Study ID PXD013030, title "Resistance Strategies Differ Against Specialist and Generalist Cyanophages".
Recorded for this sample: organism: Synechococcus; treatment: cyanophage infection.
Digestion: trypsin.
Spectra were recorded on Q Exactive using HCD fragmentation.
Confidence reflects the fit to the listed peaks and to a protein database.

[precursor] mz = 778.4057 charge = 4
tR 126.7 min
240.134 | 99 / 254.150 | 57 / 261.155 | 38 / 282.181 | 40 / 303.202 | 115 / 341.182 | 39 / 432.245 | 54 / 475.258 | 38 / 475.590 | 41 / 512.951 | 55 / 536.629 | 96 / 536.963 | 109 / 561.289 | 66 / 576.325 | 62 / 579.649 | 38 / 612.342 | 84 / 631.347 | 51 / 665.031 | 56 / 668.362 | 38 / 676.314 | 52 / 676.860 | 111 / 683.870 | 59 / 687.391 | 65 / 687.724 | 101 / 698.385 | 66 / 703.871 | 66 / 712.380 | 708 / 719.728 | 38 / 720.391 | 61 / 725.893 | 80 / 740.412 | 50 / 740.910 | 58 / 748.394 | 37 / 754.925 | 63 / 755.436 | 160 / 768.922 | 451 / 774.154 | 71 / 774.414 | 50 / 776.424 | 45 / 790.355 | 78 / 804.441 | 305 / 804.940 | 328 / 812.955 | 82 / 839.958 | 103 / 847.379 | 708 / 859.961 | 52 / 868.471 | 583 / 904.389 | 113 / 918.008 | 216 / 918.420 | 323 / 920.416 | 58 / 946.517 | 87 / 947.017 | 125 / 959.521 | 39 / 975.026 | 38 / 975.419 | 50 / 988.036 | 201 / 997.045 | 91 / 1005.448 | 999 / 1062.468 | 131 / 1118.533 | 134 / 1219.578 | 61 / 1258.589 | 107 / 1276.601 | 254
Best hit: IK(+57.02)EQAKPIADSNAIAQVGTISAGNDEEVGK
Posterior probability: 40%
Close rivals: IKEQAK(+57.02)PIADSNAIAQVGTISAGNDEEVGK (prob. 15%); (+57.02)-IKEQAKPIADSNAIAQVGTISAGNDEEVGK (prob. 15%)
Neutral mass: 3109.594 Da
Annotated peaks (top candidate):
240.134 | 99 "n/a" / 254.150 | 57 "n/a" / 261.155 | 38 "n/a" / 282.181 | 40 "b2-NH3" / 303.202 | 115 "y3" / 341.182 | 39 "n/a" / 432.245 | 54 "y4" / 475.258 | 38 "b13+++" / 475.590 | 41 "b13+++ iso1" / 512.951 | 55 "b14+++" / 536.629 | 96 "b15+++" / 536.963 | 109 "b15+++ iso1" / 561.289 | 66 "y5" / 576.325 | 62 "b10++" / 579.649 | 38 "n/a" / 612.342 | 84 "b17+++" / 631.347 | 51 "b18+++" / 665.031 | 56 "b19+++" / 668.362 | 38 "n/a" / 676.314 | 52 "y6" / 676.860 | 111 "b12++" / 683.870 | 59 "n/a" / 687.391 | 65 "n/a" / 687.724 | 101 "n/a" / 698.385 | 66 "n/a" / 703.871 | 66 "b13-NH3++" / 712.380 | 708 "b13++" / 719.728 | 38 "n/a" / 720.391 | 61 "n/a" / 725.893 | 80 "n/a" / 740.412 | 50 "n/a" / 740.910 | 58 "n/a" / 748.394 | 37 "n/a" / 754.925 | 63 "n/a" / 755.436 | 160 "b6" / 768.922 | 451 "b14++" / 774.154 | 71 "precursor-NH3++++" / 774.414 | 50 "b23+++" / 776.424 | 45 "n/a" / 790.355 | 78 "y7" / 804.441 | 305 "b15++" / 804.940 | 328 "b15++ iso1" / 812.955 | 82 "n/a" / 839.958 | 103 "n/a" / 847.379 | 708 "y8" / 859.961 | 52 "b16-NH3++" / 868.471 | 583 "b16++" / 904.389 | 113 "n/a" / 918.008 | 216 "b17++" / 918.420 | 323 "y9" / 920.416 | 58 "n/a" / 946.517 | 87 "b18++" / 947.017 | 125 "b18++ iso1" / 959.521 | 39 "n/a" / 975.026 | 38 "n/a" / 975.419 | 50 "n/a" / 988.036 | 201 "b19-H2O++" / 997.045 | 91 "b19++" / 1005.448 | 999 "y10" / 1062.468 | 131 "n/a" / 1118.533 | 134 "y11" / 1219.578 | 61 "y12" / 1258.589 | 107 "y13-H2O" / 1276.601 | 254 "y13"